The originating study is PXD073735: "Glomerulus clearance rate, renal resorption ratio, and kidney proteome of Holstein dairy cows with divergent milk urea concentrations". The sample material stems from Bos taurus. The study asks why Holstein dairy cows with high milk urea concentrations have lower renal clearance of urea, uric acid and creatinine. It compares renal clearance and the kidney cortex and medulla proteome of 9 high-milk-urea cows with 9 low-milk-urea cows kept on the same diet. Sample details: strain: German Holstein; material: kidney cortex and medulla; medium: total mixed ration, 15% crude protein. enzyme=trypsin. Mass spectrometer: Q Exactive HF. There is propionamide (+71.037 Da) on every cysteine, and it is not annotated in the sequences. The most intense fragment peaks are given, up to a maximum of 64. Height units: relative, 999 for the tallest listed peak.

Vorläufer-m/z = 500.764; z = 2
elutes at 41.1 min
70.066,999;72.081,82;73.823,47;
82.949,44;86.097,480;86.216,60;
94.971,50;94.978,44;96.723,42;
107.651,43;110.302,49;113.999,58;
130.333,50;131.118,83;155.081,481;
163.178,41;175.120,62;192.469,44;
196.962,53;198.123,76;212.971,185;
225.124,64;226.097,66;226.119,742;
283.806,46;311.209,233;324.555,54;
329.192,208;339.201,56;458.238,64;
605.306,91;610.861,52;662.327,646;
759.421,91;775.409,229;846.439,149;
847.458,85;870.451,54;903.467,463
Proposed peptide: PGALGFEGPR - 99%
PTMs: none | Elemental formula: C45H69N13O13 | Bonds covered: 8 of 9 | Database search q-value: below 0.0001 | Protein: Coatomer subunit zeta (COPZ2, F1MXE6) | Species: Bos taurus | Neutral mass: 999.513 Da
Labelled peaks:
175.120,y_1
329.192,y_3
458.238,y_4
605.306,y_5
662.327,y_6
775.409,y_7
846.439,y_8
903.467,y_9
155.081,b_2
226.119,b_3
339.201,b_4
198.123,a_3
311.209,a_4
70.066,P immonium
86.097,L/I immonium